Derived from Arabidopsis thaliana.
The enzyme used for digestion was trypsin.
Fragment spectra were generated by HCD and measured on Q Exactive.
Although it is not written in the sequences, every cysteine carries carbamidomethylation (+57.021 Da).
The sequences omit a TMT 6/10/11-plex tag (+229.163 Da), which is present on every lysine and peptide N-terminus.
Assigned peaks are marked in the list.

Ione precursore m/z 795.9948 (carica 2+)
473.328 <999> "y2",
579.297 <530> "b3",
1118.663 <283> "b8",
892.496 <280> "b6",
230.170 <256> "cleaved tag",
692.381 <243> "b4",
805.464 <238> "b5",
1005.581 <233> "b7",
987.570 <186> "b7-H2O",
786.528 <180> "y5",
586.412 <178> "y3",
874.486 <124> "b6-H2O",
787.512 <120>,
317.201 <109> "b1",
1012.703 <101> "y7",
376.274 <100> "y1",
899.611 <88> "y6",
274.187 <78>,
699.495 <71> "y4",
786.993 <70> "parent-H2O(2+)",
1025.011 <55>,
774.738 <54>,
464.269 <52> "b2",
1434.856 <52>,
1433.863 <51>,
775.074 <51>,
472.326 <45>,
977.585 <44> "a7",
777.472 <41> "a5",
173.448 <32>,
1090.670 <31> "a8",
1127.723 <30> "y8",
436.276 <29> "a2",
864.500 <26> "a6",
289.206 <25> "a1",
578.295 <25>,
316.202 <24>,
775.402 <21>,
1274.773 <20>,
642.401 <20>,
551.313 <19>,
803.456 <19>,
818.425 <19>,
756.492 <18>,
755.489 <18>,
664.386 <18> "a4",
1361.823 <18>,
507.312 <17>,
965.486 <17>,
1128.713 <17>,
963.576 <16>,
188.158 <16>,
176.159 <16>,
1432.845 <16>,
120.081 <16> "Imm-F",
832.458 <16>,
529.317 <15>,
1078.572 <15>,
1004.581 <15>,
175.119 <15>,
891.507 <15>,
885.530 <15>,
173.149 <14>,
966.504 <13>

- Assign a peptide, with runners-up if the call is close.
  SFDLLSLLPK (confidence 99%)

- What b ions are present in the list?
  b1, b2, b3, b4, b5, b6, b7 and b8.

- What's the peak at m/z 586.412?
  At m/z 586.412: y3, corresponding to the last 3 residues (LPK), charge 1+.

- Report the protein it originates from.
  5-methyltetrahydropteroyltriglutamate--homocysteine methyltransferase 2 (MS2, Q9SRV5), residues 174 to 183 (shared; other genes: 5).